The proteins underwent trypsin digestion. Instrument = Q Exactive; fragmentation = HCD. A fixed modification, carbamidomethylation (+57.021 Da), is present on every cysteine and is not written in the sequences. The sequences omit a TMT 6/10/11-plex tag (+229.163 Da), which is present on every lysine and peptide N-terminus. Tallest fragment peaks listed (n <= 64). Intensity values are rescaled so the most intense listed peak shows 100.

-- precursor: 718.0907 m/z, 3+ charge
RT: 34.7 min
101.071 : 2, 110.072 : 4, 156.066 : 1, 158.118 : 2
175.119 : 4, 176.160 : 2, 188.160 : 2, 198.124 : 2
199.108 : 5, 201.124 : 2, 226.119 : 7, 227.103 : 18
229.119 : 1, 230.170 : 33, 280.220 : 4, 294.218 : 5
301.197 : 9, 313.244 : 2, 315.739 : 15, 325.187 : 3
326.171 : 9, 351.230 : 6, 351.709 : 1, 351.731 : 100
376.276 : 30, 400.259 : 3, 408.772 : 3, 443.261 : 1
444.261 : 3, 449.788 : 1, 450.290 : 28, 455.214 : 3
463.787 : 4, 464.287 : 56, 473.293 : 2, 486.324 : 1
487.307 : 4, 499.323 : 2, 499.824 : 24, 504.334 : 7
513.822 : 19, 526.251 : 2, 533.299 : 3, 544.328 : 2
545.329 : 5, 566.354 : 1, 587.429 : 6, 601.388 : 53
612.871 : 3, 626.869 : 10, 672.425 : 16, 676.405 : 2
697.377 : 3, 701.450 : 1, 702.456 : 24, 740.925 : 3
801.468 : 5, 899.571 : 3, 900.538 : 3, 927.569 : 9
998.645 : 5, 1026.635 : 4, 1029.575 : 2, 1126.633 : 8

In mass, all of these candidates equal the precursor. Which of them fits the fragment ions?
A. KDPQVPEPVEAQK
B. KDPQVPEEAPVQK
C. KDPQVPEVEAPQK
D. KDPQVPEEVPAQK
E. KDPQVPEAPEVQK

Choice C (KDPQVPEVEAPQK). b and y ions matched in the spectrum: 15 for A, 15 for B, 21 for C, 17 for D and 15 for E.

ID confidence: almost certain
What each peak is:
351.731  b2^2
464.287  b4^2
601.388  y3
230.170  cleaved tag
376.276  y1
702.456  b2
513.822  b5^2
227.103  internal PE
672.425  y4
626.869  b7^2
927.569  b4
326.171  internal VPE
301.197  y3^2
1126.633  y8
504.334  y2
226.119  internal PQ
587.429  b1
801.468  y5
199.108  internal PE-28
998.645  a5
294.218  b1^2
1026.635  b5
487.307  y2-17
455.214  internal PEVE
900.538  y6
740.925  b9^2
899.571  a4
400.259  b3^2
325.187  internal PQV
526.251  internal PEVEA
1029.575  y7
101.071  imm(Q)
201.124  internal EV-28
198.124  internal PQ-28
676.405  b8^2
229.119  internal EV
486.324  y2-18